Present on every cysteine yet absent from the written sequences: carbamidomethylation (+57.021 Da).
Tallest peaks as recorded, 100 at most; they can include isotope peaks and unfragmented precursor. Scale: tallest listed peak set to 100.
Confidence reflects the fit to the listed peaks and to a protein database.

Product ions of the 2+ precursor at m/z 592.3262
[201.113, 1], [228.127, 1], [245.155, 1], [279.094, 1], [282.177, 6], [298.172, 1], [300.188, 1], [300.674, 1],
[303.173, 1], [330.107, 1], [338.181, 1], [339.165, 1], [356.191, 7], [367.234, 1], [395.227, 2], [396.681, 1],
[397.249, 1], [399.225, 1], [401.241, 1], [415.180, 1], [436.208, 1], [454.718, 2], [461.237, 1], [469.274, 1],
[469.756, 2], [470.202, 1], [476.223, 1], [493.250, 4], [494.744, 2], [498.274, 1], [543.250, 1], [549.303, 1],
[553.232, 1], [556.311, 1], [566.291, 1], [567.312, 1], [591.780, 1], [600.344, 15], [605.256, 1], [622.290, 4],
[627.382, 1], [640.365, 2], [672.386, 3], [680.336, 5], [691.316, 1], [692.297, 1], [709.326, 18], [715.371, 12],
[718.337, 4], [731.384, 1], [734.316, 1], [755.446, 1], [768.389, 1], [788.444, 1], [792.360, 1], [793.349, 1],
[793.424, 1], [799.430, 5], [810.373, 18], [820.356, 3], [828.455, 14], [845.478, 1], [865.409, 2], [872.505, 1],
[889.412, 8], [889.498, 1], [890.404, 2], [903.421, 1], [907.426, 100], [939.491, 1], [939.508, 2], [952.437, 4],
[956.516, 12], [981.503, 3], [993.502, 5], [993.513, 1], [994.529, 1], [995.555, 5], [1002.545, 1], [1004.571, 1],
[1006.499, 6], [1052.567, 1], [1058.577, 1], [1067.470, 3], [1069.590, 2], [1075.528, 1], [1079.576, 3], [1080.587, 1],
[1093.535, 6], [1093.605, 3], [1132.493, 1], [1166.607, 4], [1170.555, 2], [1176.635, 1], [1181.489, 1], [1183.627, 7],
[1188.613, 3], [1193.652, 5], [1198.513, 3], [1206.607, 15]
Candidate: NIQHTDKLSK [99%]
Mods: none
Formula: C50H86N16O17
Monoisotopic mass: 1182.6357 Da
Mass error: +1.8 ppm
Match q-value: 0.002
Protein: Cytosolic phospholipase A2 zeta (Pla2g4f, Q50L41)
Residues: 55-64
Measured neutral mass: 1182.638 Da
Residues the ladder does not order: T5-D6, K7-K10
Assignments: 338.181 b3-18, 339.165 b3-17, 356.191 b3, 469.756 y8-18(2+), 476.223 b4-17, 493.250 b4, 691.316 b6-18, 692.297 b6-17, 709.326 b6, 828.455 y7, 939.491 y8-17, 956.516 y8, 1052.567 y9-17, 1069.590 y9

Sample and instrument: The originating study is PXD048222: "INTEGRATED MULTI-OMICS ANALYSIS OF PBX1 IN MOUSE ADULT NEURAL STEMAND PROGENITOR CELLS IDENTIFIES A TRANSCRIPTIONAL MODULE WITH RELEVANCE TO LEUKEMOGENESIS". The material is from Mus musculus. Proteins were cut into peptides with trypsin. Mass spectrometer used: timsTOF Pro 2. Charge deconvolution was applied to those fragments whose charge was readable.